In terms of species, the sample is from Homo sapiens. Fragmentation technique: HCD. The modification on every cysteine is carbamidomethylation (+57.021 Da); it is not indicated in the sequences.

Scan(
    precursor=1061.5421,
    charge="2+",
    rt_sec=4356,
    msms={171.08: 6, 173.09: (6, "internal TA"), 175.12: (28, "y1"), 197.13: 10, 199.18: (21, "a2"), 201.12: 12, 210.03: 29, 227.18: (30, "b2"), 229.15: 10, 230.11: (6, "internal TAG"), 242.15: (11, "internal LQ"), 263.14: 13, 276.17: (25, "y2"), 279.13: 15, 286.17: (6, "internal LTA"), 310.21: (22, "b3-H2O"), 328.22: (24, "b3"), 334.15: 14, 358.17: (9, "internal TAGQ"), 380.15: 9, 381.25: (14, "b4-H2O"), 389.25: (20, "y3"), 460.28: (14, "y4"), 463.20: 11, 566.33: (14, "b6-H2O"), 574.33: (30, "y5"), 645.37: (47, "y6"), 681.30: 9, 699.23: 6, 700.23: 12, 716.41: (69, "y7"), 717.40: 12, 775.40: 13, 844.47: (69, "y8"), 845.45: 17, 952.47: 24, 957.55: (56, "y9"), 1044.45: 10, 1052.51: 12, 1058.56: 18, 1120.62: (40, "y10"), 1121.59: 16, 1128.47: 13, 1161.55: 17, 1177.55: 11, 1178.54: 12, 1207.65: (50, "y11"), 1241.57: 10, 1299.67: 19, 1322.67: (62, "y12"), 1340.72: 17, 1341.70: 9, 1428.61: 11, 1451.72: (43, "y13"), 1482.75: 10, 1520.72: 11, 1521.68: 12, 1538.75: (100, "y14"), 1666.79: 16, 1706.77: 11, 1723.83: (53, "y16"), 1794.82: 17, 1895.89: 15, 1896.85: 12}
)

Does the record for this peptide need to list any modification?
Negative.

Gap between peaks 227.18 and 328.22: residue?
The step is 101.04; threonine (T) has residue mass 101.05 and matches it.

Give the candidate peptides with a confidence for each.
LLTAGQSEDSYLQAANALTR, very high

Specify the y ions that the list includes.
y1, y2, y3, y4, y5, y6, y7, y8, y9, y10, y11, y12, y13, y14 and y16.